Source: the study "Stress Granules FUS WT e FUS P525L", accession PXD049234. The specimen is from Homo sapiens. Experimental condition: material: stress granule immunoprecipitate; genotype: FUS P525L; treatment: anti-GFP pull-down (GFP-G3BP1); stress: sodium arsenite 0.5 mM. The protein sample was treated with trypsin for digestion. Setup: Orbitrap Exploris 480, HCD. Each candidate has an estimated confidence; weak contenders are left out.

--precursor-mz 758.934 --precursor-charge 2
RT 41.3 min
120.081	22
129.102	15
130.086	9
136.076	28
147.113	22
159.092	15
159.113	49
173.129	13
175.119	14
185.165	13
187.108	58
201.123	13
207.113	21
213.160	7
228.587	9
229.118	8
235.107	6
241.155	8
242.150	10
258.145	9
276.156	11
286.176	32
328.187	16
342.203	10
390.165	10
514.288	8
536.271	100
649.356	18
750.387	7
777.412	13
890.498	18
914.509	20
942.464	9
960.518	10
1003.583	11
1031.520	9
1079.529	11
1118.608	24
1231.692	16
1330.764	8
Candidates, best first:
- SVVLDLLQIPYEK (confidence 99%)
Chemical formula: C71H117N15O21
Explained intensity: 75%
Cleavages seen: 10 of 12
Organism: Homo sapiens
Precursor neutral mass: 1515.853 Da
Peptide ends: one end was not made by the enzyme
Ions assigned: 147.113 is y1 | 276.156 is y2 | 536.271 is y4 | 649.356 is y5 | 777.412 is y6 | 890.498 is y7 | 1003.583 is y8 | 1118.608 is y9 | 1231.692 is y10 | 1330.764 is y11 | 187.108 is b2 | 286.176 is b3 | 514.288 is b5 | 129.102 is y1-H2O | 130.086 is y1-NH3 | 258.145 is y2-H2O | 159.113 is a2 | 185.165 is internal VL-CO | 201.123 is internal LD-CO | 213.160 is internal VL | 229.118 is internal LD | 242.150 is internal LQ | 328.187 is internal VLD | 342.203 is internal LDL | 390.165 is internal PYE | 136.076 is imm. Y